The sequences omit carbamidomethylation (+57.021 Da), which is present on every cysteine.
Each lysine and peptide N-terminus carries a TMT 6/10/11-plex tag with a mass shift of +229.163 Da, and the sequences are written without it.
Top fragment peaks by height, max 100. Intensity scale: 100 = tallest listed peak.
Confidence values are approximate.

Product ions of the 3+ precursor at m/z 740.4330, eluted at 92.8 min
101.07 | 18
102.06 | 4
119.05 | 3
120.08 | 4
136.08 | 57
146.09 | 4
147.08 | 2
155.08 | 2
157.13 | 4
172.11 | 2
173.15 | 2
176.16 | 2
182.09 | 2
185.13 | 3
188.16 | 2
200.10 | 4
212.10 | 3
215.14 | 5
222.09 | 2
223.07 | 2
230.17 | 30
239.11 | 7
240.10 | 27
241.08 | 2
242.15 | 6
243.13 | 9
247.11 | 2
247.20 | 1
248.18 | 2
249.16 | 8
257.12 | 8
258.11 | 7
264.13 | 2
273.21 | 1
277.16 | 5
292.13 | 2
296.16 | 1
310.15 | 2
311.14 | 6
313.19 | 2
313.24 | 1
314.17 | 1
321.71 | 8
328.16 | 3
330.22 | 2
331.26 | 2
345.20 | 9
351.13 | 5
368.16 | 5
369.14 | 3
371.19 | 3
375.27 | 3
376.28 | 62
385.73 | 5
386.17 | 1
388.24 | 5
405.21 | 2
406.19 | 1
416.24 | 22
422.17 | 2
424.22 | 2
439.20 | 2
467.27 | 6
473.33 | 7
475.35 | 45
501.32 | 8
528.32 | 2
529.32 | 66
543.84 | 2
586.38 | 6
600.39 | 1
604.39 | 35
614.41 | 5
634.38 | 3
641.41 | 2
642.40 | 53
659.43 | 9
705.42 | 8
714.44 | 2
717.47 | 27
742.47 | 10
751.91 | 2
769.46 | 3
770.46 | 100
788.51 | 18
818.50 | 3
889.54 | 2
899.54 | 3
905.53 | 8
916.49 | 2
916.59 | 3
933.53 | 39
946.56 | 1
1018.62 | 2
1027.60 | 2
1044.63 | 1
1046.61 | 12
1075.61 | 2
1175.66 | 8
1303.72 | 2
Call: DALLQYLEQQALEVK
Posterior probability: 0.99
Mods: only the fixed ones; Molecular formula: C95[13C]8H169N21[15N]2O30; Monoisotopic mass: 2218.2615 Da; Share of listed intensity explained: 84%; Cleavages seen: 14 of 14; Protein match: Tropomodulin-4 (Tmod4, Q9JLH8); Species: Mus musculus; Measured neutral mass: 2218.277 Da; Residues whose order the peaks leave open: none
Fragment matches:
101.07  imm Q
102.06  imm E
136.08  imm Y
157.13  int. AL-CO
172.11  int. QA-CO
185.13  int. AL
200.10  int. QA
215.14  int. LE-CO
230.17  whole tag
240.10  int. EQ-H2O
242.15  int. LQ
243.13  int. LE
249.16  int. YL-CO
257.12  int. QQ
258.11  int. EQ
264.13  int. QY-CO
277.16  int. YL
292.13  int. QY
296.16  int. ALE-H2O
313.19  int. QAL
314.17  int. ALE
328.16  int. QQA
345.20  b1
368.16  int. EQQ-H2O
371.19  int. LEQ
376.28  y1
386.17  int. EQQ
388.24  a2
405.21  int. LQY
416.24  b2
475.35  y2
501.32  a3
529.32  b3
586.38  y3-H2O
604.39  y3
614.41  a4
642.40  b4
717.47  y4
742.47  a5
770.46  b5
788.51  y5
899.54  y6-NH3
905.53  a6
916.49  b6-NH3
933.53  b6
1018.62  a7
1027.60  y7-NH3
1044.63  y7
1046.61  b7
1175.66  b8
1303.72  b9
Likely co-fragmented peptide: YGALALQEIFDGIQPK, charge 3, m/z 741.10; its peaks: y2 473.33, b4 634.38, b5 705.42, b6 818.50, b7 946.56, b8 1075.61

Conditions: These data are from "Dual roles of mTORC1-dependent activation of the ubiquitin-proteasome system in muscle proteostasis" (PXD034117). organism=Mus musculus. The sample: material: skeletal muscle. Digest: trypsin. For these measurements the instrument was Q Exactive HF.